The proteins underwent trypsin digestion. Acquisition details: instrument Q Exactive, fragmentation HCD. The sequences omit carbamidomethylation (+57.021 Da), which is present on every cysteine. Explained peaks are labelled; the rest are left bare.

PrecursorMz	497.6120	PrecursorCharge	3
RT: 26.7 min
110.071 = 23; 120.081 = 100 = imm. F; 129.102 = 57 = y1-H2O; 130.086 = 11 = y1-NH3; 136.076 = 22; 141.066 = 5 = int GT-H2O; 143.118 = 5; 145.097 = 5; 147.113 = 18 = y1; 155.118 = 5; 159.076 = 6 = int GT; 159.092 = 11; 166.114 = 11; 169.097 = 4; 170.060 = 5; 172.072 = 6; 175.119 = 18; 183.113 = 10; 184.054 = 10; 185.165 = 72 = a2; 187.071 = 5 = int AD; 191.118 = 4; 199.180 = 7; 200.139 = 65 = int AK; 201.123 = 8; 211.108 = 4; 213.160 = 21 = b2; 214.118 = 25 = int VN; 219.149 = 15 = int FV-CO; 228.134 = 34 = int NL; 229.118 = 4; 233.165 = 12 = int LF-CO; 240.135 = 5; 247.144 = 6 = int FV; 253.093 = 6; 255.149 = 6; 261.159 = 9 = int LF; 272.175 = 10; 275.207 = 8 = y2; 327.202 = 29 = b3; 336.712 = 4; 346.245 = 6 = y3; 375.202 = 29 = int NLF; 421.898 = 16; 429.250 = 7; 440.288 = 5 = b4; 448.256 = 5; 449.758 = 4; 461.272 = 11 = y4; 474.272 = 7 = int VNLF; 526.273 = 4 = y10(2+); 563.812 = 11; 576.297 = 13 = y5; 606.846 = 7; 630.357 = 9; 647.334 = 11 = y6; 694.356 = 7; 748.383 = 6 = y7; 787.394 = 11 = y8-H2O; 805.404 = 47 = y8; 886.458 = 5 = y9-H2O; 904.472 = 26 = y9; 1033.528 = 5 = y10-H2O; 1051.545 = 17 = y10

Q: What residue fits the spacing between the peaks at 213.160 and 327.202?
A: Between the peaks lies a gap of 114.042, matching asparagine (N), for which the residue mass is 114.043.

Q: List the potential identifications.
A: IVNLFVGTADDAKK
Match confidence: firm, 99%

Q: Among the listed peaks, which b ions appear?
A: b2, b3 and b4.